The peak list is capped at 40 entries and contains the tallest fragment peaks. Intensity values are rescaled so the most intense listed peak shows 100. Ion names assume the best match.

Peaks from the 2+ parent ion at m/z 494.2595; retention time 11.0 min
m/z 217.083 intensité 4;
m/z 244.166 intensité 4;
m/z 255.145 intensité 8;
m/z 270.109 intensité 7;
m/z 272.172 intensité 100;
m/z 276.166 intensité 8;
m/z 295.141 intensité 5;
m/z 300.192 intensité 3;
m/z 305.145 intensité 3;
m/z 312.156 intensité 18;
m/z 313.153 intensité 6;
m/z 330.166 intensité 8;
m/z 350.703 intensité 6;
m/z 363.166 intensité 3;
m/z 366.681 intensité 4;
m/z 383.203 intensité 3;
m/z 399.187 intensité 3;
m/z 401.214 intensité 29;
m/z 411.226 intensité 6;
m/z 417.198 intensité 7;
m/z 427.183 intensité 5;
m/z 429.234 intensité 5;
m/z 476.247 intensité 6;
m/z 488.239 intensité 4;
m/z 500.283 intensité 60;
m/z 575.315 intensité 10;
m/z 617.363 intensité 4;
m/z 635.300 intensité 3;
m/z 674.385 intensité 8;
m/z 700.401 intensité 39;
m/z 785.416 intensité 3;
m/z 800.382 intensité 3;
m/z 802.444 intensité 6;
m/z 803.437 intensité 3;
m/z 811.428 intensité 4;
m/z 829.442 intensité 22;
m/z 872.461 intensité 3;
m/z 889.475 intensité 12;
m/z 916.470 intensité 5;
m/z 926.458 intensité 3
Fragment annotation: 272.172 y2 +PR, 401.214 y3 +E, 500.283 y4 +V, 700.401 y5 +K(lac), 350.703 y5^2, 829.442 y6 +E, 916.470 y7 +S, 488.239 b4, 255.145 y2-17, 383.203 y3-18, 811.428 y6-18, 270.109 b3-18, 217.083 int SE, 300.192 int K(lac)V, 312.156 int EK(lac)-18, 330.166 int EK(lac), 399.187 int SEK(lac)-18, 411.226 int EK(lac)V-18, 417.198 int SEK(lac), 429.234 int EK(lac)V
Proposed sequence: ASEK(lac)VEPR (0.90)
Mass error: +1.2 ppm | Matched intensity: 77% | Source protein: Nuclear receptor corepressor 1 (NCOR1, O75376) | Observed mass: 986.504 Da | Residues the ladder does not order: P7-R8

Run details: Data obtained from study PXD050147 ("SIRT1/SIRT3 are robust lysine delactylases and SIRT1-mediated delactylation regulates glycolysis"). The origin of the sample is Homo sapiens. Sample conditions: strain: HepG2; material: cells; health: hepatoblastoma; genotype: SIRT1 knockout; extract: lysine lactylation peptide enrichment (pan anti-Kla). Peptides were produced with trypsin as the protease. Acquisition details: instrument Q Exactive HF, fragmentation HCD.